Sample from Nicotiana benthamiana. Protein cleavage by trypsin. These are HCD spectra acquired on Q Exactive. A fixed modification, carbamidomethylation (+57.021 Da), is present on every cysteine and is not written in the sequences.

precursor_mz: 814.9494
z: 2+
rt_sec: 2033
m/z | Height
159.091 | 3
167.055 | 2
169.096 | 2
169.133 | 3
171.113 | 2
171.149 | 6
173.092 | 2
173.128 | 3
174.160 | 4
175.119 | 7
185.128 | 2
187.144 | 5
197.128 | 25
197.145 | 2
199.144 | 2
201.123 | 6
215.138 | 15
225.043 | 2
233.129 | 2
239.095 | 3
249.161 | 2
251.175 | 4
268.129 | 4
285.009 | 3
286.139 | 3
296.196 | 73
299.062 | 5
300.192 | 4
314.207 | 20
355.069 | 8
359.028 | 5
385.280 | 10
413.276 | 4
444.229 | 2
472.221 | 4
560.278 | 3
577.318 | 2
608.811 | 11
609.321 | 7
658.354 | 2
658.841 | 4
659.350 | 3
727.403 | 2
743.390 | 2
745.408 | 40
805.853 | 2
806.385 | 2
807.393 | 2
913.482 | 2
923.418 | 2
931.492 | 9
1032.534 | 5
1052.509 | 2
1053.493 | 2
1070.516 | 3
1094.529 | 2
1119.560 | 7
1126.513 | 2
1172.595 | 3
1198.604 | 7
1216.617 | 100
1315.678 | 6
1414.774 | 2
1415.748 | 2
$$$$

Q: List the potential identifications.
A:
1) ITVVPSTWPASETLK 0.99

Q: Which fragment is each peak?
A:
159.091 → W immonium
169.096 → PA internal
171.149 → VV-CO internal
173.128 → TV-CO internal
187.144 → a(2)
197.128 → b(2)-H2O
199.144 → VV internal
201.123 → TV internal
215.138 → b(2)
268.129 → PST-H2O internal
286.139 → PST internal
296.196 → b(3)-H2O
300.192 → TVV internal
314.207 → b(3)
385.280 → a(4)
413.276 → b(4)
472.221 → PSTW internal
560.278 → y(10) 2+
577.318 → y(5)
608.811 → y(11) 2+
658.354 → y(12) 2+
727.403 → y(7)-H2O
745.408 → y(7)
913.482 → y(8)-H2O
931.492 → y(8)
1032.534 → y(9)
1119.560 → y(10)
1198.604 → y(11)-H2O
1216.617 → y(11)
1315.678 → y(12)
1414.774 → y(13)

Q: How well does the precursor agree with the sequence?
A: The calculated m/z is 814.9483, so the error is +1.3 ppm.